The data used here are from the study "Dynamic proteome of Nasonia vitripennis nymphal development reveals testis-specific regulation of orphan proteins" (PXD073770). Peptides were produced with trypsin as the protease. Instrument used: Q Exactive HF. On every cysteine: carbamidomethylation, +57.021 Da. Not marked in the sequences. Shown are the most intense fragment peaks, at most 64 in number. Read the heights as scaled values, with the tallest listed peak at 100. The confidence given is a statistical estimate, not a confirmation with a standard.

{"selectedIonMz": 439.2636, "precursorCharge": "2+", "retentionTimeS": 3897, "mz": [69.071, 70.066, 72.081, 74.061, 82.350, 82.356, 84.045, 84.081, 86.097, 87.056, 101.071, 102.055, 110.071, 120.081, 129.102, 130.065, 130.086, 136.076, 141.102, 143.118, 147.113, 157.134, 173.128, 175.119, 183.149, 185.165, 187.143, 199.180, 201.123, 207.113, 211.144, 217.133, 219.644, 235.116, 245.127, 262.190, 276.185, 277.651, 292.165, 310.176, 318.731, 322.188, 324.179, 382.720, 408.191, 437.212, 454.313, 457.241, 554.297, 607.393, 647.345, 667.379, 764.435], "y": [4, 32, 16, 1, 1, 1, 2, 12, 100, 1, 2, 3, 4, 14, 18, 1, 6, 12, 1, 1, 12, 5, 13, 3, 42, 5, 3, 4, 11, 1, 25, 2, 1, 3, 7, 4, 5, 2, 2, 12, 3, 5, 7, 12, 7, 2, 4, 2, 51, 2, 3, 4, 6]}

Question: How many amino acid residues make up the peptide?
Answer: 7 residues in total.

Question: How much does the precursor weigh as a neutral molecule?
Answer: 876.513 Da [(m/z − 1.00728) × 2].

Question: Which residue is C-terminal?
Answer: Residue: lysine (K).

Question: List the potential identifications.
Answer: {"IPIPFYK": "99%"}

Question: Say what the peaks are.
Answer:
70.066 immonium P
84.081 immonium K-NH3
86.097 immonium L/I
120.081 immonium F
129.102 y_1-H2O
130.086 y_1-NH3
136.076 immonium Y
147.113 y_1
183.149 a_2
211.144 b_2
217.133 internal-PF-CO
245.127 internal-PF
277.651 y_4^2+
292.165 y_2-H2O
310.176 y_2
382.720 y_6^2+
408.191 internal-PFY
457.241 y_3
554.297 y_4
667.379 y_5
764.435 y_6

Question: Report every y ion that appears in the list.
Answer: y1, y2, y3, y4, y5 and y6.

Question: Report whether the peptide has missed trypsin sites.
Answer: None.